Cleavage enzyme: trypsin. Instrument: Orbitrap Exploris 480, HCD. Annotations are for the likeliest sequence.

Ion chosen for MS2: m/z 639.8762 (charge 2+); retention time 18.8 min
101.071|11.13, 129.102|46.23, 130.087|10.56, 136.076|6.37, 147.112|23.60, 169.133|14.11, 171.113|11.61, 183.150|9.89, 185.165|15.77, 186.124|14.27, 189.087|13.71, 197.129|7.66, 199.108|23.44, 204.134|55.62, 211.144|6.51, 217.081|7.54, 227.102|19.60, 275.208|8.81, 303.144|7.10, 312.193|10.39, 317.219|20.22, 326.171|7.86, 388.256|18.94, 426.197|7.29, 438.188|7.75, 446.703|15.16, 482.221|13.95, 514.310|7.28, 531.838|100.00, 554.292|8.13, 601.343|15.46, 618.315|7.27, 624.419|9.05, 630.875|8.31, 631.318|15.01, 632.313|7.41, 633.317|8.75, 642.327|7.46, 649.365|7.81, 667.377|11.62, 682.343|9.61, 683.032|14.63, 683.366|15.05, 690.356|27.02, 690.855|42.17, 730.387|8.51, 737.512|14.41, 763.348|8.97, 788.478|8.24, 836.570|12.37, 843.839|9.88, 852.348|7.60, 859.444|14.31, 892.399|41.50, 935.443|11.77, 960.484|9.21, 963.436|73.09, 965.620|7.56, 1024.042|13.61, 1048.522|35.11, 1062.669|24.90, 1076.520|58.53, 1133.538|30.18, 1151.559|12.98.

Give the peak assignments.
  129.10 y1-H2O+
  130.09 y1-NH3+
  147.11 y1+
  189.09 a2+
  217.08 b2+
  275.21 y2+
  326.17 internal-PEV
  531.84 y9++
  624.42 y5+
  630.88 parent-H2O++
  737.51 y6+
  836.57 y7+
  965.62 y8+
  1062.67 y9+

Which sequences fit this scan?
DTPEVIHLVKK - secure, 99%
Apparently also in the isolation window: YRTPNMEALGK/2 at m/z 640.33, with y2+ 204.13, y3+ 317.22, y4+ 388.26, b5+ 632.31, b7+ 892.40, y9+ 960.48, b8+ 963.44, b9+ 1076.52, b10+ 1133.54